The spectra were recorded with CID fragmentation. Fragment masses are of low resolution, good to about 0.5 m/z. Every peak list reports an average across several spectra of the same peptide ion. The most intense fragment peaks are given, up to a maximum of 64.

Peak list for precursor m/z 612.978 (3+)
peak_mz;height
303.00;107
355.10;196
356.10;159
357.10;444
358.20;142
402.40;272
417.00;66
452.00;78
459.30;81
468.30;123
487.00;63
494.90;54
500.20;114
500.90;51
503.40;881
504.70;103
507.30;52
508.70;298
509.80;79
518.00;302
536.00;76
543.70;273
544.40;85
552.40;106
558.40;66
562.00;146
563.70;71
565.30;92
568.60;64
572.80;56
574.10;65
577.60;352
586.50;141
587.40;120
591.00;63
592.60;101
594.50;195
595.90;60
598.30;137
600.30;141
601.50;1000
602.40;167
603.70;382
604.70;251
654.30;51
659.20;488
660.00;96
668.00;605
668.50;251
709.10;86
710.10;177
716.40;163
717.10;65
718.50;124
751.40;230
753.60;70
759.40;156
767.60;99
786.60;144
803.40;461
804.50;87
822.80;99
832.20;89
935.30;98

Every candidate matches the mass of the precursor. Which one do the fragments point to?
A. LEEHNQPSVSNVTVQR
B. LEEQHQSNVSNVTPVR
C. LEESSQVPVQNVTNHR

LEEHNQPSVSNVTVQR, choice A.

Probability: 99%
Fragment assignments:
mz,ion
402.40,y3+ or y7++
452.00,y8++
468.30,b8++
503.40,y4+
518.00,b9++
543.70,y10++
668.00,b12++
716.40,y6+
718.50,b13++
751.40,b6+
803.40,y7+
804.50,y7+ isotope
832.20,b15++
935.30,b8+